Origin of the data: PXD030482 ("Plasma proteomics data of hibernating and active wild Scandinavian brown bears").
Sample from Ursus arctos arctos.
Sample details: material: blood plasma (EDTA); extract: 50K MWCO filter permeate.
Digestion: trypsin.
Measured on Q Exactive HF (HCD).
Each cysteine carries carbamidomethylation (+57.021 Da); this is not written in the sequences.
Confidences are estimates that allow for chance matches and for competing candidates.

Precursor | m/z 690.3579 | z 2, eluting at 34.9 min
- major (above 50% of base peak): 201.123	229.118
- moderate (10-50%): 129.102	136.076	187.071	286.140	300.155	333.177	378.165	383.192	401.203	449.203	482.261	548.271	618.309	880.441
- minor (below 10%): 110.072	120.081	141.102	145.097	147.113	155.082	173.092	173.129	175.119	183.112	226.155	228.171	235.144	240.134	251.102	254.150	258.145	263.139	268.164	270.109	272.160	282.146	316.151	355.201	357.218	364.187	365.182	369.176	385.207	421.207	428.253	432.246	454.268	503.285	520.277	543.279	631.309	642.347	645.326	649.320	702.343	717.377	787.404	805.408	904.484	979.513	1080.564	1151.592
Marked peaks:
y3+ 333.177
y4+ 432.246
y5+ 503.285
y6+ 618.309
y7+ 717.377
y8+ 880.441
y9+ 979.513
y10+ 1080.564
y11+ 1151.592
b2+ 229.118
b3+ 300.155
b4+ 401.203
y2-H2O+ 187.071
y3-NH3+ 316.151
b3-H2O+ 282.146
b4-H2O+ 383.192
b5-H2O+ 482.261
b6-H2O+ 645.326
a2+ 201.123
a3+ 272.160
int. AT-CO 145.097
int. AT-H2O 155.082
int. AT 173.092
int. VK 228.171
int. VY-CO 235.144
int. KE-H2O 240.134
int. KE 258.145
int. VY 263.139
int. VDA 286.140
int. TVY 364.187
int. YVD 378.165
int. VDAV 385.207
int. AVKE 428.253
int. YVDA 449.203
imm(Y) 136.076
Candidates: {"DLATVYVDAVKEG": "99%"}
Modifications: none
Calculated mass: 1378.6980 Da
Matched intensity: 74%